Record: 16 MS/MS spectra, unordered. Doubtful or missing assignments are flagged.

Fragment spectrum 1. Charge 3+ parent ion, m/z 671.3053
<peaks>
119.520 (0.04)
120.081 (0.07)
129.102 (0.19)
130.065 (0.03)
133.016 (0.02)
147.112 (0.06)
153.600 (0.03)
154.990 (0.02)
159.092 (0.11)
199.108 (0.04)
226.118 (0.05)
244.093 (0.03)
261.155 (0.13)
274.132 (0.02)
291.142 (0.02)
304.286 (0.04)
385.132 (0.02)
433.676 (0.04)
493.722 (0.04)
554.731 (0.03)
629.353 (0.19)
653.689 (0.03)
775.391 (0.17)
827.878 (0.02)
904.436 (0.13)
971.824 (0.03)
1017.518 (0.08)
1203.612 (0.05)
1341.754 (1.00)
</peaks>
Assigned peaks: y1 +K = 147.11, y2 +N = 261.16, y7 = 775.39, y8 +E = 904.44, y9 +L = 1017.52, b2 +TP = 199.11, y1-18 = 129.10, Imm-W = 159.09
Candidates, best first:
#1 TPS(ph)DAEKWLESAENINK (favoured, 75%)
#2 T(ph)PSDAEKWLESAENINK (outside chance, 15%)

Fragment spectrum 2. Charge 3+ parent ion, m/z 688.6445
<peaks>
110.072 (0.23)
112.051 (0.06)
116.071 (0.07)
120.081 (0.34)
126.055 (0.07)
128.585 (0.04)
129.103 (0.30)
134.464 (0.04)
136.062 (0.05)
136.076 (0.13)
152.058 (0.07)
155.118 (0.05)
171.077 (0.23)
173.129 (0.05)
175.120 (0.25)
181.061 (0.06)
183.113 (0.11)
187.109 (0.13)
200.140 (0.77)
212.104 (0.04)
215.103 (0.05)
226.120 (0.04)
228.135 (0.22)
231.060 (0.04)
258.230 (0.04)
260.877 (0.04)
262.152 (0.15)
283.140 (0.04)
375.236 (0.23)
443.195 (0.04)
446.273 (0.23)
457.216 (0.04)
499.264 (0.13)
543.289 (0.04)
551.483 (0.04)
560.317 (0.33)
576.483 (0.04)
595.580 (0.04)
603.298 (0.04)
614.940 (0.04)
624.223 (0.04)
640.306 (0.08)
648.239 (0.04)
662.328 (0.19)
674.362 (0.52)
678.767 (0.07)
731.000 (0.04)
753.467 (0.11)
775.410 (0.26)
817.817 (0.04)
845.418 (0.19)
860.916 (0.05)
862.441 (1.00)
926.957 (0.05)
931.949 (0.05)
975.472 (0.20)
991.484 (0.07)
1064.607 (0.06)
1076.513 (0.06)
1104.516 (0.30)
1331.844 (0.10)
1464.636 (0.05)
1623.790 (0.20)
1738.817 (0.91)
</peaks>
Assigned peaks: y1 +R = 175.12, y2 +S = 262.15, y3 +L = 375.24, y4 +A = 446.27, y5 +N = 560.32, y6 +N = 674.36, y7 +T = 775.41, y8 +S = 862.44, y9 +E = 991.48, b2 +NL = 228.14, b4 +DR = 499.26, b5 +Y = 662.33, y5-17 = 543.29, y8-17 = 845.42, y14-98 = 1623.79, y15-98 = 1738.82, b8-98 = 975.47, b9-98 = 1104.52, a2 = 200.14, Imm-F = 120.08, Imm-Y = 136.08
Candidates, best first:
#1 NLDRYPS(ph)FESTNNALSR (secure, 99%)
Molecular formula: C84H131N26O33P

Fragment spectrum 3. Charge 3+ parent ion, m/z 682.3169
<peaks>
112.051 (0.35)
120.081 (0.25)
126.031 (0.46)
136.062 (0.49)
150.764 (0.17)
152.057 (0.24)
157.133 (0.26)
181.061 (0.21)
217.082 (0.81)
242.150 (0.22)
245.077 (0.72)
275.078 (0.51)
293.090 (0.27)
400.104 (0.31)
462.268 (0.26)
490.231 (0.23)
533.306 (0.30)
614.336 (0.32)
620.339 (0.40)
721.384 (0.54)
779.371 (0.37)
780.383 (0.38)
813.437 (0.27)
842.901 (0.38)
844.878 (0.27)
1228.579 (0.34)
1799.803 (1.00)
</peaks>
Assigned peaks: y4 = 462.27, y5 +A = 533.31, y6 +S = 620.34, y7 +T = 721.38, b3 +LAG = 242.15, b6 +MQL = 614.34, a2 = 157.13
Candidates, best first:
#1 LAGMQLGS(ph)PTNSSTSASLSR (outside chance, 30%)
#2 LAGMQLGSPTNS(ph)STSASLSR (outside chance, 25%)
#3 LAGMQLGSPTNSS(ph)TSASLSR (outside chance, 25%)
#4 LAGMQLGSPT(ph)NSSTSASLSR (outside chance, 10%)

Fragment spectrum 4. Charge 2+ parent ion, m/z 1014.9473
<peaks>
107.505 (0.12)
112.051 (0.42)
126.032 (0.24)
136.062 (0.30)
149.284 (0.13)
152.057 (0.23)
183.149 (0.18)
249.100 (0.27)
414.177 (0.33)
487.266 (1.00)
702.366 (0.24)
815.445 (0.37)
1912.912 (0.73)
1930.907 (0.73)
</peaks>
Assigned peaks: y4 = 487.27, y6 +TN = 702.37, y7 +L = 815.45, b3 +EHF = 414.18, b2-18 = 249.10
Candidates, best first:
#1 EHFDS(ph)NYQILTNPGWK (uncertain, 50%)
#2 EHFDSNY(ph)QILTNPGWK (uncertain, 40%)

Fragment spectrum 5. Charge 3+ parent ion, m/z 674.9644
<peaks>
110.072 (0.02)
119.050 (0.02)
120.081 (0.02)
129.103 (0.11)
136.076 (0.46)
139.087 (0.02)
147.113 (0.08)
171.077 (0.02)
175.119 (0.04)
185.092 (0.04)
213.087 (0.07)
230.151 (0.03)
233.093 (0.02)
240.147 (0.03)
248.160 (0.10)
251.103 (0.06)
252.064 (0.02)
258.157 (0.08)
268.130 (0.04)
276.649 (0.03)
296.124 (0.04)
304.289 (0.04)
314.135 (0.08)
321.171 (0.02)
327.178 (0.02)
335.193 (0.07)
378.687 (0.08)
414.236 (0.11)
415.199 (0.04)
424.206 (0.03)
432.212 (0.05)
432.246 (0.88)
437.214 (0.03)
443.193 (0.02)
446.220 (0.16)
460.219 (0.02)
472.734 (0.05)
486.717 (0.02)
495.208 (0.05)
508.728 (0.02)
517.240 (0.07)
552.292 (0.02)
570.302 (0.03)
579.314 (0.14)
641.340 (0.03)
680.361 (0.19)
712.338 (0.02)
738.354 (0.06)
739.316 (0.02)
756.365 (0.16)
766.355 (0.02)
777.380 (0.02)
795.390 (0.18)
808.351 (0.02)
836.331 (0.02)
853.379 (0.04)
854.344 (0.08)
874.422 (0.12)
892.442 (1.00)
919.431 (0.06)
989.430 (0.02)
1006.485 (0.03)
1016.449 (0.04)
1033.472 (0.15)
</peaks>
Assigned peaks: y1 +K = 147.11, y2 +T = 248.16, y3 +S = 335.19, y4 +P = 432.25, y5 +F = 579.31, y6 +T = 680.36, y7 +D = 795.39, y8 +P = 892.44, y9 +N = 1006.49, b2 +RT = 258.16, b6 = 739.32, b7 +D = 854.34, y1-18 = 129.10, y2-18 = 230.15, y4-18 = 414.24, y7-18 = 777.38, b2-18 = 240.15, b3-98 = 327.18, b5-98 = 570.30, b6-98 = 641.34, b6-98^2+ = 321.17, b7-98 = 756.37, b7-18 = 836.33, b7-98^2+ = 378.69, b8-98 = 919.43, b8-98^2+ = 460.22, b9-98 = 1033.47, b9-98^2+ = 517.24, int(PS) = 185.09, int(PD) = 213.09, int(PDT-18) = 296.12, int(PDT) = 314.14, Imm-F = 120.08, Imm-Y = 136.08
Candidates, best first:
#1 RTS(ph)KDADYNPDTFPSTK (probable, 90%)
#2 RT(ph)SKDADYNPDTFPSTK (outside chance, 10%)
Molecular formula: C83H128N23O34P

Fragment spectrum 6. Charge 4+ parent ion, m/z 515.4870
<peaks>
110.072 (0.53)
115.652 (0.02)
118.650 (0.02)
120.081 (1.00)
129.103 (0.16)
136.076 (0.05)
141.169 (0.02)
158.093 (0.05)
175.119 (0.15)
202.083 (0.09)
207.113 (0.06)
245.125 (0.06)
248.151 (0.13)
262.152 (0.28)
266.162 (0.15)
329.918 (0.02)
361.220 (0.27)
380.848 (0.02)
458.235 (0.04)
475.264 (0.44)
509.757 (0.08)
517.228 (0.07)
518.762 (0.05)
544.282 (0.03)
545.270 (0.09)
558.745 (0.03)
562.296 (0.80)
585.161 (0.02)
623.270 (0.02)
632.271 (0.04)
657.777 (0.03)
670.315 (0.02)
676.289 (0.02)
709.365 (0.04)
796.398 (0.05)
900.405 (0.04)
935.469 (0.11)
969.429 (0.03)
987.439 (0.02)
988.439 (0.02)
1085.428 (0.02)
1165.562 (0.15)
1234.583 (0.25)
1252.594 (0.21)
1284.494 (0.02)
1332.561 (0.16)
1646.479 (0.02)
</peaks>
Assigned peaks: y1 +R = 175.12, y2 +S = 262.15, y3 +V = 361.22, y4 +N = 475.26, y5 +S = 562.30, y6 +F = 709.37, y7 +S = 796.40, b2 +HK = 266.16, b8^2+ = 517.23, b10^2+ +TE = 632.27, y1-17 = 158.09, y2-17 = 245.13, y4-17 = 458.24, y5-18 = 544.28, y5-17 = 545.27, b2-18 = 248.15, b7-18 = 900.41, b8-98 = 935.47, b9-98^2+ = 518.76, b9-18^2+ = 558.75, b10-98 = 1165.56, b10-18^2+ = 623.27, b11-98 = 1252.59, b11-18 = 1332.56, int(SN) = 202.08, Imm-H = 110.07, Imm-F = 120.08
Candidates, best first:
#1 HKS(ph)TDRLDTESFSNVSR (favoured, 70%)
#2 HKST(ph)DRLDTESFSNVSR (outside chance, 25%)

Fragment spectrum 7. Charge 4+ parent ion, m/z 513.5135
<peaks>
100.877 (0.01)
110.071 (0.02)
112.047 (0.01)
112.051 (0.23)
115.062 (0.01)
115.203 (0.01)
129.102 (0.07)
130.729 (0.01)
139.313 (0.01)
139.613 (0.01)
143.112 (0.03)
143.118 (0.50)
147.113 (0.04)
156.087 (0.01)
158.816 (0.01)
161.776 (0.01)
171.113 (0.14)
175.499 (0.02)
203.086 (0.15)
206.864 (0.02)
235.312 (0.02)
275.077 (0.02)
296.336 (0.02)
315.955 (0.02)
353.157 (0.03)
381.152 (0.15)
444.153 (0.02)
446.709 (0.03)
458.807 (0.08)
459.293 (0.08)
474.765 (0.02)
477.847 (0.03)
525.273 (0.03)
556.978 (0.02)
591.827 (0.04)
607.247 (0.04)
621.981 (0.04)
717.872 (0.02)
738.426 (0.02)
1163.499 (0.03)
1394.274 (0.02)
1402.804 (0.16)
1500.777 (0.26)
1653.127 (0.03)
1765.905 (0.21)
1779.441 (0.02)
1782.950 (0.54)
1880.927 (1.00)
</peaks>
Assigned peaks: y1 +K = 147.11, y4 +PSK = 459.29, y9^2+ = 525.27, y13 = 1500.78, y16 +AGH = 1765.91, y17 +D = 1880.93, b2 +GL = 171.11, y1-18 = 129.10, y13-98 = 1402.80, y17-98 = 1782.95, a2 = 143.12, int(DAGH) = 381.15, Imm-H = 110.07
Candidates, best first:
#1 GLDAGHPEPKPVQVS(ph)PSKK (probable, 90%)
Molecular formula: C87H144N25O30P

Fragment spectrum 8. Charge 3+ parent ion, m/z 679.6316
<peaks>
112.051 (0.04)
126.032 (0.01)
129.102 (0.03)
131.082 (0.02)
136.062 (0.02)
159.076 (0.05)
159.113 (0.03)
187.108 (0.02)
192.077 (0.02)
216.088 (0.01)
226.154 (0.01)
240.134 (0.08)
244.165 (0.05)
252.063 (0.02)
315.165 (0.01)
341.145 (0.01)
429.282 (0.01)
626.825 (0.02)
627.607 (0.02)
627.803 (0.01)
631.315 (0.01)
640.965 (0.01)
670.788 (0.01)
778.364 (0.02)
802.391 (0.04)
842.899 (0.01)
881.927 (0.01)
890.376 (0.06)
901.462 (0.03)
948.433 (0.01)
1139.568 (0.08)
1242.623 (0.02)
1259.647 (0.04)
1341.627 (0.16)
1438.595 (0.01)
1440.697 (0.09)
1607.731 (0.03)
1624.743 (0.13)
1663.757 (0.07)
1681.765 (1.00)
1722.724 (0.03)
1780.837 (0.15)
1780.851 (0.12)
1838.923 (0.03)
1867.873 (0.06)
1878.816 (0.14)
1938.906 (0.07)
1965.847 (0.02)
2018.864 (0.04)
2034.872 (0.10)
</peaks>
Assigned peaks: y2 +PK = 244.17, y4 +GK = 429.28, y7 +DEE = 802.39, y8 +V = 901.46, y10 +TH = 1139.57, y11^2+ +D = 627.80, y12 +S = 1341.63, y13 +V = 1440.70, y14^2+ +D = 778.36, y15 +S(ph) = 1722.72, y16^2+ +G = 890.38, y17 +V = 1878.82, y18 +S = 1965.85, b2 +AS = 159.08, b4 +VG = 315.17, y1-18 = 129.10, y2-18 = 226.15, y15-98 = 1624.74, y16-98 = 1681.77, y17-98 = 1780.84, y18-98 = 1867.87, b3-18 = 240.13, a2 = 131.08, int(SV-28) = 159.11, int(SV) = 187.11
Candidates, best first:
#1 ASVGS(ph)DVSDTHVDEEGKPK (secure, 99%)
Molecular formula: C80H130N23O37P

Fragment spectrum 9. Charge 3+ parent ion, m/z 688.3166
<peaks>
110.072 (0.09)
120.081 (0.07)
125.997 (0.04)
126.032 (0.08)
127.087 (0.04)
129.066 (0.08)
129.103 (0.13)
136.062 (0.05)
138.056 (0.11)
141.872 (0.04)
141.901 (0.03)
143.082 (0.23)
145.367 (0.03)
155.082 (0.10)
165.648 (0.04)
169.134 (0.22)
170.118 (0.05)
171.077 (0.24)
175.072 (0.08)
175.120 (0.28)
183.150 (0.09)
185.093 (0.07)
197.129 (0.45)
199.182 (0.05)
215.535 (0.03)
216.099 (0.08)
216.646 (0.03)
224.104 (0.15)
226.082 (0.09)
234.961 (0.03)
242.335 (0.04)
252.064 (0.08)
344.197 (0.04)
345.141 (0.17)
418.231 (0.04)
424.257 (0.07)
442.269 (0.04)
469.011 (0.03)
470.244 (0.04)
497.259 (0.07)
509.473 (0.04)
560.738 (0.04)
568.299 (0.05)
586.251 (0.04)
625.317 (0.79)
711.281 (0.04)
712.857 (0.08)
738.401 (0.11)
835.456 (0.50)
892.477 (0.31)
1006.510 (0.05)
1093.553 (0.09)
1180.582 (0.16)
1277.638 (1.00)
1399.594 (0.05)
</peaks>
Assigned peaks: y1 +R = 175.12, y4 +QGH = 497.26, y5 +A = 568.30, y6 +G = 625.32, y7 +I = 738.40, y8 +P = 835.46, y8^2+ = 418.23, y9 +G = 892.48, y11 +SN = 1093.55, y12 +S = 1180.58, y13 +P = 1277.64, y14^2+ +F = 712.86, b2 +SS = 175.07, b4-98 = 345.14, int(GP-28) = 127.09, int(GA) = 129.07, int(GP) = 155.08, int(PV-28) = 169.13, int(PS) = 185.09, int(PV) = 197.13, int(PVF) = 344.20, Imm-H = 110.07, Imm-F = 120.08
Candidates, best first:
#1 SSST(ph)PVFPSSNGPIGAQGHR (favoured, 65%)
#2 SSS(ph)TPVFPSSNGPIGAQGHR (outside chance, 30%)

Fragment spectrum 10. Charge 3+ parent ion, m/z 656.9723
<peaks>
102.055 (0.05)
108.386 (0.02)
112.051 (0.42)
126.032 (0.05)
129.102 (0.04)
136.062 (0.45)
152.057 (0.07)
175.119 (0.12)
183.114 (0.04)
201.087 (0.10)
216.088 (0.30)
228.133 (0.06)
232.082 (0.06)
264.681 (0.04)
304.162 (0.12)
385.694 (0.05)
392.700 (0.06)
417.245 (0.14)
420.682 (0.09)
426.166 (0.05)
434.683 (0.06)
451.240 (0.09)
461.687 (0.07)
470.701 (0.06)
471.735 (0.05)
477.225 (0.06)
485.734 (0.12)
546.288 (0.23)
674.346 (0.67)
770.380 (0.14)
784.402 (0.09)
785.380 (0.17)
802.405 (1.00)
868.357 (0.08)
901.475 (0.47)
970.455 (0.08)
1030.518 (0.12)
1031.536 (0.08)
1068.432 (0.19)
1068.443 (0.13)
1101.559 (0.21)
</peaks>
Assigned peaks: y1 +R = 175.12, y2 +E = 304.16, y3 +I = 417.25, y4 +E = 546.29, y5 +Q = 674.35, y6 +Q = 802.41, y7 +V = 901.48, y7^2+ = 451.24, y8 +E = 1030.52, y9 +A = 1101.56, b8 = 868.36, b8^2+ = 434.68, b10 +AE = 1068.43, y6-18 = 784.40, y6-17 = 785.38, y6-18^2+ = 392.70, b8-98 = 770.38, b8-98^2+ = 385.69, b8-17^2+ = 426.17, b9-17^2+ = 461.69, b10-98 = 970.46, b10-98^2+ = 485.73, int(AE) = 201.09, int(VQ) = 228.13, Imm-E = 102.06
Candidates, best first:
#1 S(ph)NSKNSGLAEVQQEIER (uncertain, 55%)
#2 SNS(ph)KNSGLAEVQQEIER (outside chance, 20%)
#3 SNSKNS(ph)GLAEVQQEIER (outside chance, 20%)

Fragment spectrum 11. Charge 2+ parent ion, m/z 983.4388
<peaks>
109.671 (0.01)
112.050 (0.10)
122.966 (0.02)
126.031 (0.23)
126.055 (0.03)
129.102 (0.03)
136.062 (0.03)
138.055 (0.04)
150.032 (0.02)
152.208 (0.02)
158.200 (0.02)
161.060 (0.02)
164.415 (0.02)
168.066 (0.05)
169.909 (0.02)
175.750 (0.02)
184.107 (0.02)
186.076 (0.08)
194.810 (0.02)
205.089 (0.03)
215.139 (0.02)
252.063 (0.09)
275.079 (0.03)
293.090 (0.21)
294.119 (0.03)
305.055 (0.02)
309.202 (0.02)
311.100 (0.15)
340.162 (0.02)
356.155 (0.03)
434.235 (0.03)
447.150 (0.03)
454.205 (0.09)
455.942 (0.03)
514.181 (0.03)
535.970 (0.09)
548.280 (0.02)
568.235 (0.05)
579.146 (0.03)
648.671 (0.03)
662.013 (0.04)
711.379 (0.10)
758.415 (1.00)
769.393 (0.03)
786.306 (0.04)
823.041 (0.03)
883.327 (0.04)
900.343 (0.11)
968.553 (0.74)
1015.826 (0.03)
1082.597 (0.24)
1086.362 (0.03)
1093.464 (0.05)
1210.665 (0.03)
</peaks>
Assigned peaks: y4 = 434.24, y5 +N = 548.28, y7 +PL = 758.42, y9 +PI = 968.55, y10 +N = 1082.60, y11 +Q = 1210.67, y13^2+ +PN = 711.38, b4-98 = 447.15, b7-98 = 786.31, b8-98 = 900.34, int(PNQ) = 340.16, int(PNQN) = 454.21
Candidates, best first:
#1 S(ph)FDDPNQNPIPLNTASR (probable, 90%)
Molecular formula: C80H125N24O32P

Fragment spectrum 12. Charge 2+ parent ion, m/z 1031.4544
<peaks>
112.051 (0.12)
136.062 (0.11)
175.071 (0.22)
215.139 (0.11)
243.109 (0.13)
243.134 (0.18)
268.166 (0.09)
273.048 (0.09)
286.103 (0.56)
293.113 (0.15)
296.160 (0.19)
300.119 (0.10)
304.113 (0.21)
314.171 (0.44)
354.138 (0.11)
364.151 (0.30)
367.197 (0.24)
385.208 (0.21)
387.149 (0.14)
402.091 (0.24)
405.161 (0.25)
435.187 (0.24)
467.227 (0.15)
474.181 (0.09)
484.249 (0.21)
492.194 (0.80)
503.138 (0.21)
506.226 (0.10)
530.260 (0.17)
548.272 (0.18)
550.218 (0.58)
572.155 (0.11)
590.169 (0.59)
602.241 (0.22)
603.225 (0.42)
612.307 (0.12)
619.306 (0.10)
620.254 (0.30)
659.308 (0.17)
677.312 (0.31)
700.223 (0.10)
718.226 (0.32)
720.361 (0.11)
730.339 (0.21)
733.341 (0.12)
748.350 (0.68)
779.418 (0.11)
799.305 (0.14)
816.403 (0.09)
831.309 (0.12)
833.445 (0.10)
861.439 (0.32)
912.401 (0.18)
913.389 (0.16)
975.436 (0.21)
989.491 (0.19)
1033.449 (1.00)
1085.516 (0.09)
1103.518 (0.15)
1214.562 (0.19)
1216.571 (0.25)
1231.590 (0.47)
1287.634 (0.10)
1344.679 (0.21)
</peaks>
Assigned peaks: y2 +S(ph)S = 273.05, y3 +E = 402.09, y4 +T = 503.14, y5 +S = 590.17, y6 +Q = 718.23, y7 +I = 831.31, b2 +EL = 243.13, b3 +A = 314.17, b4 +A = 385.21, b5 +Y = 548.27, b6 +E = 677.31, b7 +A = 748.35, b8 +L = 861.44, b9 +Q = 989.49, b11 +NQ = 1231.59, b12 +I = 1344.68, y2-98 = 175.07, y3-98 = 304.11, y4-98 = 405.16, y5-98 = 492.19, y5-18 = 572.16, y6-98 = 620.25, y6-18 = 700.22, y7-98 = 733.34, y9-98 = 975.44, y11-98 = 1216.57, b3-18 = 296.16, b4-18 = 367.20, b5-18 = 530.26, b6-18 = 659.31, b7-18 = 730.34, b10-18 = 1085.52, b11-17 = 1214.56, a2 = 215.14, a8 = 833.45, int(QN) = 243.11, int(YE) = 293.11, int(AYE) = 364.15, int(AAYE) = 435.19, int(LQNQ) = 484.25
Candidates, best first:
#1 ELAAYEALQNQIQSTES(ph)S (probable, 85%)
#2 ELAAYEALQNQIQSTESS(ph) (outside chance, 10%)
Molecular formula: C83H133N22O37P

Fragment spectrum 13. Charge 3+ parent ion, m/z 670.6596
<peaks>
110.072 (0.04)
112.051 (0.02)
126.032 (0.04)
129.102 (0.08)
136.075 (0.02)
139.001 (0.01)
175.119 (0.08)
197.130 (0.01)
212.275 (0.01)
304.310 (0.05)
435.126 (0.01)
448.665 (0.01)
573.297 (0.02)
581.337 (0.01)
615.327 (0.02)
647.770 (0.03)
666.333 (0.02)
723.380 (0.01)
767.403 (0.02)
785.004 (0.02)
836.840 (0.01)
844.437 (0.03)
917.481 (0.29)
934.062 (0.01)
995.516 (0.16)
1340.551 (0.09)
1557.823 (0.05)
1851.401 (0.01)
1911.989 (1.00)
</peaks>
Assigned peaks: y1 +R = 175.12, y7 = 917.48, y9^2+ +ID = 573.30, y11^2+ +GE = 666.33, y13 +IL = 1557.82, b5-98 = 581.34, b7-98 = 767.40, b9-98 = 995.52
Candidates, best first:
#1 S(ph)REILGEIDVQTERER (probable, 90%)
Molecular formula: C79H137N26O33P

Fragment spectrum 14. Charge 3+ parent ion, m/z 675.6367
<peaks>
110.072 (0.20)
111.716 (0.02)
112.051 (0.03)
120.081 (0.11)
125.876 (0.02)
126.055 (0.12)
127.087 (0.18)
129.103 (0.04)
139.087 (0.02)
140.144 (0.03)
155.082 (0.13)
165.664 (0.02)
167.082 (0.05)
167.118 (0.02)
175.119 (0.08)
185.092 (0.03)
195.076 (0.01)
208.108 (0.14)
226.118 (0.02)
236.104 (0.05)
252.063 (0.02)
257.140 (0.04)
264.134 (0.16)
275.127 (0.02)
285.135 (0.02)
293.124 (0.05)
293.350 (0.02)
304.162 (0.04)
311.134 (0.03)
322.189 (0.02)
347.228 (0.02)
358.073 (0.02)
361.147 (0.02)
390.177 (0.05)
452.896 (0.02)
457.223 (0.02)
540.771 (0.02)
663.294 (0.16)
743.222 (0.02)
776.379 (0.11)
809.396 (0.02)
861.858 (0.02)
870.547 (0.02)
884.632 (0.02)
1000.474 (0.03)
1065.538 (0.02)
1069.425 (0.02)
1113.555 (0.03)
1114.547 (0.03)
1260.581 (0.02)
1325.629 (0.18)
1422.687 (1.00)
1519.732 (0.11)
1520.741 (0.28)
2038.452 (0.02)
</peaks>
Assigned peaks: y1 +R = 175.12, y2 +E = 304.16, y5 +TEE = 663.29, y6 +L = 776.38, y7^2+ +H = 457.22, y8 +S = 1000.47, y9 +L = 1113.56, y11 +PD = 1325.63, y12 +P = 1422.69, y13 +P = 1519.73, b2 +GP = 155.08, b4-98 = 311.13, a2 = 127.09, int(PS-18) = 167.08, int(PS) = 185.09, Imm-H = 110.07
Candidates, best first:
#1 GPSS(ph)PPPPDLSHLTEEER (favoured, 80%)
#2 GPS(ph)SPPPPDLSHLTEEER (outside chance, 20%)

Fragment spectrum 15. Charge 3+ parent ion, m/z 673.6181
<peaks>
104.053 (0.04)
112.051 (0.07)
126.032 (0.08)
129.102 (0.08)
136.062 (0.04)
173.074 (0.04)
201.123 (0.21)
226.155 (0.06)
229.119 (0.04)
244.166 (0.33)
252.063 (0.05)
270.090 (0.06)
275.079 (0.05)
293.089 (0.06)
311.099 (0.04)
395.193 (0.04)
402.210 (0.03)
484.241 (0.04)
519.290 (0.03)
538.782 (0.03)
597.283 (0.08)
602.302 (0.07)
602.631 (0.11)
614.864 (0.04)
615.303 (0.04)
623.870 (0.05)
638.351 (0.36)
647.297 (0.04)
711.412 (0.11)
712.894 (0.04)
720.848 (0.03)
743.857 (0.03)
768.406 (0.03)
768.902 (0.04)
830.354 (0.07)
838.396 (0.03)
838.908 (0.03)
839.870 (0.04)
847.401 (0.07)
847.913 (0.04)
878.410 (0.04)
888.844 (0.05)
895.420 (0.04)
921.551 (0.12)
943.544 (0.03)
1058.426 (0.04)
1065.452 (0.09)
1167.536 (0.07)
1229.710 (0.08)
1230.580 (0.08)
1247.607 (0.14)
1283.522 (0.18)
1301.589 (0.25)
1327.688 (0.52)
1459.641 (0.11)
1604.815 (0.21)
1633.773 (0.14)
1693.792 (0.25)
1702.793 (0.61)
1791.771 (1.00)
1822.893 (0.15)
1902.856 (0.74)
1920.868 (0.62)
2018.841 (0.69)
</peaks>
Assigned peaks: y2 +PK = 244.17, y6 = 638.35, y11 = 1301.59, y13^2+ +GK = 743.86, y14 +F = 1633.77, y1-18 = 129.10, y2-18 = 226.16, y14-98^2+ = 768.41, y15-18 = 1702.79, y16-98^2+ = 895.42, b11-98 = 1283.52, parent = 2018.84, int(PPAE) = 395.19, Imm-M = 104.05, y14-98^2+ M+1 = 768.90
Candidates, best first:
#1 MS(ph)SFGKPNDRT(ph)PPAEPK (uncertain, 50%)
#2 MSS(ph)FGKPNDRT(ph)PPAEPK (uncertain, 40%)

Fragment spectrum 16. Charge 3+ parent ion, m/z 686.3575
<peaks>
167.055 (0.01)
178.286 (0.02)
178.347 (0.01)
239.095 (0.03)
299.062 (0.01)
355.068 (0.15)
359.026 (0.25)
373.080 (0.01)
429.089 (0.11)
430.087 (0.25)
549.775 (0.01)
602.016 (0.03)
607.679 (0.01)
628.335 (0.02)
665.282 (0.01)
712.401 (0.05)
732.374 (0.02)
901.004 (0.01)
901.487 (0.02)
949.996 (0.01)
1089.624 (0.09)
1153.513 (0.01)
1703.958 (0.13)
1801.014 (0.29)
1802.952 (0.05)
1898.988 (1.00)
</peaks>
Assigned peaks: y6 = 712.40, y12^2+ = 732.37, y16 = 1898.99, y16^2+ = 950.00, y15-98 = 1703.96, y16-98 = 1801.01, y16-98^2+ = 901.00
Candidates, best first:
#1 SAPPQLFARPLS(ph)PETPIR (uncertain, 60%)

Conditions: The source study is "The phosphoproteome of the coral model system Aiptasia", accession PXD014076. Sample organism: Exaiptasia diaphana. Phosphoproteomics of the sea anemone Aiptasia comparing aposymbiotic (symbiont-free) and symbiotic anemones. Urea lysis, FASP trypsin/Lys-C digestion, high pH reversed-phase fractionation, TiO2 phosphopeptide enrichment, nanoLC on C18 with Q Exactive HF (DDA) or Orbitrap Fusion Lumos (DIA). Proteolytic enzyme: trypsin. Multiply charged fragments may be listed at their singly charged m/z, since the data were charge-deconvoluted.